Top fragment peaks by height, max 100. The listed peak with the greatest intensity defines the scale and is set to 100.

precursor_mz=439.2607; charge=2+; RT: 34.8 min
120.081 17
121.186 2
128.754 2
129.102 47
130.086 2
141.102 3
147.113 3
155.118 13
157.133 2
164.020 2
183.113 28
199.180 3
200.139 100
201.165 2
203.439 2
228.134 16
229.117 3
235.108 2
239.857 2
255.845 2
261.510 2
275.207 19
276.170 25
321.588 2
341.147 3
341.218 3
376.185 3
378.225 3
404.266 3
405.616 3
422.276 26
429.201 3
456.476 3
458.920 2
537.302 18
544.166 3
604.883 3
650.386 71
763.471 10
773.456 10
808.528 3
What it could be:
- NLLDFKK | 99%
Modified residues: none
Calculated monoisotopic mass: 876.5069 Da
Precursor mass error: -0.1 ppm
Cleavages seen: 6 of 6
Protein match: Histidine kinase (THSYN_07935, A0A2K8U5M2)
Location: 89-95
Protein's organism: Candidatus Thiodictyon
Observed mass: 876.507 Da
Identified fragments: y1 (147.113); y2 (275.207); y3 (422.276); y4 (537.302); y5 (650.386); y6 (763.471); b2 (228.134); b3 (341.218); y1-H2O (129.102); y1-NH3 (130.086); y3-H2O (404.266); a2 (200.139); LD internal (229.117); FK internal (276.170); LDF internal (376.185); immonium F (120.081)

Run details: Sample origin: Candidatus Thiodictyon syntrophicum str. Cad16. Recorded for this sample: strain: Cad16T; genome: GCA_002813775.1; material: cells from in situ dialysis bag culture; medium: autotrophic Pfennig's medium II; setting: Lake Cadagno chemocline, in situ. Enzyme: trypsin. Fragmentation was carried out by HCD, with Q Exactive as the instrument.